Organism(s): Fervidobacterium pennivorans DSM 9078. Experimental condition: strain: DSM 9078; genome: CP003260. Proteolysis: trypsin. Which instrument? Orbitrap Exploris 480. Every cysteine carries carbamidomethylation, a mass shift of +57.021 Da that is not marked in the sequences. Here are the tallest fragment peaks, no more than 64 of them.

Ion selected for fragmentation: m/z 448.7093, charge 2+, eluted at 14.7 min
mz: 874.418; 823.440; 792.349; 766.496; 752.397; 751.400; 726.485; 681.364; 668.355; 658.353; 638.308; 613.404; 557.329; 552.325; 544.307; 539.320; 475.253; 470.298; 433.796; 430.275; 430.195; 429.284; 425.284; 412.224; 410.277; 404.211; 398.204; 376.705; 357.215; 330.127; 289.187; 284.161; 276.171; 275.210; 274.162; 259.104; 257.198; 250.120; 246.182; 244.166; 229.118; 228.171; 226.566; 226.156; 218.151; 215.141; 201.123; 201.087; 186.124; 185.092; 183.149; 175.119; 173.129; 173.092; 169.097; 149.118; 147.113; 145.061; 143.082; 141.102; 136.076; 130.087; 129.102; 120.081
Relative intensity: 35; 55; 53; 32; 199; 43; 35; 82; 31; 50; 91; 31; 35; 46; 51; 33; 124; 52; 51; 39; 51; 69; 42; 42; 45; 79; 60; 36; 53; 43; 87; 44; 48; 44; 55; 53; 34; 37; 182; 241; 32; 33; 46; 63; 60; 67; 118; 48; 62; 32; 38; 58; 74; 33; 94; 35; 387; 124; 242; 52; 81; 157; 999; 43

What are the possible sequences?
{"SGNYADAAK": "secure"}

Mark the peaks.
[(129.10, "y1-H2O"), (147.11, "y1"), (130.09, "y1-NH3"), (475.25, "y5"), (145.06, "b2"), (201.12, "y2-NH3"), (638.31, "y6"), (289.19, "y3"), (136.08, "Imm-Y"), (404.21, "y4"), (218.15, "y2"), (259.10, "b3"), (792.35, "y8-NH3")]
Looks chimeric with: KVEISENDGKPK, charge 3, m/z 448.58; its peaks: b2 228.17, y2 244.17, b3 357.22, y4 429.28, b4 470.30, y5 544.31, b5 557.33, y6 658.35